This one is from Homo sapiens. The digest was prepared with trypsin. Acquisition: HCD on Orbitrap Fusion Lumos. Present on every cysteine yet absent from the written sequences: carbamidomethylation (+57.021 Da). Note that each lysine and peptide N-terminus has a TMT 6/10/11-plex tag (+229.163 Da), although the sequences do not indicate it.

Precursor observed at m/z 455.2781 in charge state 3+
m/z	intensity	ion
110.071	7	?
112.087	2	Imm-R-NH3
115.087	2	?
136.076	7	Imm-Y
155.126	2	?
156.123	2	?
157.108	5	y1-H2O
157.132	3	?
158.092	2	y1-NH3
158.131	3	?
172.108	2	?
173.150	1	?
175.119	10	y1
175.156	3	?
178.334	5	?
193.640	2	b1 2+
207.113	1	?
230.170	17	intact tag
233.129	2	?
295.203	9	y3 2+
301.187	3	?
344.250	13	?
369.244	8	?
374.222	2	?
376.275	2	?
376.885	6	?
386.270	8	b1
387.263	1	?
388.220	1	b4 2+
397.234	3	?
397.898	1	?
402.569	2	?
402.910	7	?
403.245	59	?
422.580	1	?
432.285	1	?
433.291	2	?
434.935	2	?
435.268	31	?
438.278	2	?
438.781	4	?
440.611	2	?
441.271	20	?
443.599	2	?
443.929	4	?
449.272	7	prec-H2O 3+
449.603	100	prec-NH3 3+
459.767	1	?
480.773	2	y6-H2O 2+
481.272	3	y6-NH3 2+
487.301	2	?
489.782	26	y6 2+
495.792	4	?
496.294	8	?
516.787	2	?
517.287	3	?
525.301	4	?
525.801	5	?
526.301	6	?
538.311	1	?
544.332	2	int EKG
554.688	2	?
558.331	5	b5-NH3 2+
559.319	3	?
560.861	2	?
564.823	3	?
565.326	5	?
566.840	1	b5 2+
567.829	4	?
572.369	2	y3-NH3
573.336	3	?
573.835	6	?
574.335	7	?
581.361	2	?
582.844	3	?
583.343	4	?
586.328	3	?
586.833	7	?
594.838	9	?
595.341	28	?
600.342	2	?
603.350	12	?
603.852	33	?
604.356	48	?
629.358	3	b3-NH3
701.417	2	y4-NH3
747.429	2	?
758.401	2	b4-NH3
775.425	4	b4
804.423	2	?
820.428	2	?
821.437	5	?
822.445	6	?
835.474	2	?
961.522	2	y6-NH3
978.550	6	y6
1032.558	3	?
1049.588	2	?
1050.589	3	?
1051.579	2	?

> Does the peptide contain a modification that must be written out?
No.

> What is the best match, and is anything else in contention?
RPYEKGR
How sure: 85%
Competing matches: other 15%

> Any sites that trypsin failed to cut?
Yes, 1: after K5.

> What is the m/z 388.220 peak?
For m/z 388.220, the assignment is b4 2+: the first 4 residues (RPYE), charge 2+.

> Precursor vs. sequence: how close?
The error is -0.9 ppm relative to the theoretical m/z of 455.2785.